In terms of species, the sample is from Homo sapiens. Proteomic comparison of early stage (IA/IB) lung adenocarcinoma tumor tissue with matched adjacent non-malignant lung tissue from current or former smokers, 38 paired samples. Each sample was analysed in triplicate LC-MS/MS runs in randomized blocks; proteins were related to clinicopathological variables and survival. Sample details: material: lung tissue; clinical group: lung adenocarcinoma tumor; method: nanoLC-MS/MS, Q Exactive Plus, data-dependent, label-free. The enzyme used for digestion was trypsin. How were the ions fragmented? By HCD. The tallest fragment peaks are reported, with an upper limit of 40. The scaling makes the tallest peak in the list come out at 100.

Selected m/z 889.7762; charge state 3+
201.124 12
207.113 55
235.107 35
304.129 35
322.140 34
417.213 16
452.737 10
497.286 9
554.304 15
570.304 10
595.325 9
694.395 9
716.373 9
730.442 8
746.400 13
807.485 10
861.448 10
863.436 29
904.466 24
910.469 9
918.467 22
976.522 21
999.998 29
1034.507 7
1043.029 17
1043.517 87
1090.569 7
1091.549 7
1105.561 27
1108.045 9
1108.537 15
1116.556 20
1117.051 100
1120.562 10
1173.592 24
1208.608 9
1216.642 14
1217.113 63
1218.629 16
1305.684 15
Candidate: AYSLFSYNTQ[+0.9840]GRDNELLVYKER [90%]; or AYSLFSYNTQGRDN[+0.9840]ELLVYKER [5%]
Precursor error: +3.4 ppm
Explained intensity: 67%
Backbone bonds with an ion: 10 of 21
Protein match: Serum amyloid P-component (APCS, P02743)
Location: 65-86
Protein's organism: Homo sapiens
Precursor neutral mass: 2666.307 Da
Residues the ladder does not order: A1-Y2, T9-Q10, G11-L17, Y19-R22
Annotation (first sequence): 1117.051 [y18^2] | 1043.517 [y17^2] | 1217.113 [y20^2] | 207.113 [a2] | 304.129 [b3-H2O] | 235.107 [b2] | 322.140 [b3] | 999.998 [y16^2] | 1173.592 [y19^2] | 918.467 [y15^2] | 417.213 [b4-H2O] | 1108.537 [y18-NH3^2] | 746.400 [y12^2] | 201.124 [int SL] | 861.448 [y14^2] | 595.325 [y4] | 1208.608 [y20-NH3^2] | 1108.045 [y18-H2O^2] | 694.395 [y5] | 1034.507 [y17-H2O^2]